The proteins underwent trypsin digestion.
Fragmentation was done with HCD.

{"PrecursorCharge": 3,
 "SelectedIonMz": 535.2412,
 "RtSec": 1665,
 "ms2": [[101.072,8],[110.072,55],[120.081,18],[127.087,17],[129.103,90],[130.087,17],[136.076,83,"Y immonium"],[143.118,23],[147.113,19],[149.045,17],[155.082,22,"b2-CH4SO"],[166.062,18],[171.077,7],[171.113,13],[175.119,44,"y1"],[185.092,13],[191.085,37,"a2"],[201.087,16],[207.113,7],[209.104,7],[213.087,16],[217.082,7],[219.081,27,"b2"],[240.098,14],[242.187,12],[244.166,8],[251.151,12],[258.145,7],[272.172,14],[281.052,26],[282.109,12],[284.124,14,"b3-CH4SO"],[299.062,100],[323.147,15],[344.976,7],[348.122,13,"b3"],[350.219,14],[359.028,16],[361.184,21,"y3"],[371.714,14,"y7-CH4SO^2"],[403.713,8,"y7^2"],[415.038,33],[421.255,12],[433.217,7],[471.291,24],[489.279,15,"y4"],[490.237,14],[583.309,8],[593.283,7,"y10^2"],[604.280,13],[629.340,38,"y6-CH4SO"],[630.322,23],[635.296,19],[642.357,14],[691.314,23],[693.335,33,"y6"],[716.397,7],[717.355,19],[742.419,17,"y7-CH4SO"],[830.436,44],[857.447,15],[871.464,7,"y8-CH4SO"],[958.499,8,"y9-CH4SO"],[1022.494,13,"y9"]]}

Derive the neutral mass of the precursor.
Computed: 1602.702 Da. Method: (m/z − 1.00728) × 3.

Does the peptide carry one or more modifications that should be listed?
Yes, modified as follows: oxidation on M1 and oxidation on M10.

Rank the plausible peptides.
M(+15.99)AEAYSEIGM(+15.99)KGER (99%)

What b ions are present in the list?
b2 and b3.

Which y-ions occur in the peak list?
y1, y3, y4, y6, y7, y9 and y10.